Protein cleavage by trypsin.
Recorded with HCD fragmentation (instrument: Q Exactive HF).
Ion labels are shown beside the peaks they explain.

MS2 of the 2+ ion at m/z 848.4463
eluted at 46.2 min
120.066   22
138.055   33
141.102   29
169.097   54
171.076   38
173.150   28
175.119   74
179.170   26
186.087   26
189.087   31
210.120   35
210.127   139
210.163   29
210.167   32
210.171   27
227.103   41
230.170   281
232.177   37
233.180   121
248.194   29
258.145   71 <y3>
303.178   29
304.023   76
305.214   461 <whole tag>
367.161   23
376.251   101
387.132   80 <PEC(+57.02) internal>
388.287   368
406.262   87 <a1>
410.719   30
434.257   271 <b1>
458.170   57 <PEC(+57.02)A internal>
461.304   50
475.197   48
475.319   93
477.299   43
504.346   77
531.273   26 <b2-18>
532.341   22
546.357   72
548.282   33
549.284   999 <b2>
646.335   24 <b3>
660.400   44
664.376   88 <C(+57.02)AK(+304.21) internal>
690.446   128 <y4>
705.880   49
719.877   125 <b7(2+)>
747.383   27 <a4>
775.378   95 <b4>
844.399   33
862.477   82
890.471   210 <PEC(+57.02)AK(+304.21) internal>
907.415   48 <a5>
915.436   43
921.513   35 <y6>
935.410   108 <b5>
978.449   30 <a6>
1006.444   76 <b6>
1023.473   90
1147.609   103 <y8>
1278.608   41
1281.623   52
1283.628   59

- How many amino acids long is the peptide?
  Residue count: 10.

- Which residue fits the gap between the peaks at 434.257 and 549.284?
  Gap 115.027: aspartate (D), residue mass 115.027.

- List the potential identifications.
  - (+304.21)-EDPEC(+57.02)AK(+304.21)PAA, probability 99%

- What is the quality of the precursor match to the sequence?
  The theoretical value, m/z 848.4470, yields a relative error of -0.8 ppm.

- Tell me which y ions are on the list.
  y3, y4, y6 and y8.

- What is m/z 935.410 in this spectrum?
  You are looking at b5 at m/z 935.410, which corresponds to the first 5 residues (EDPEC), charge 1+.

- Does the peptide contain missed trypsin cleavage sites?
  None present.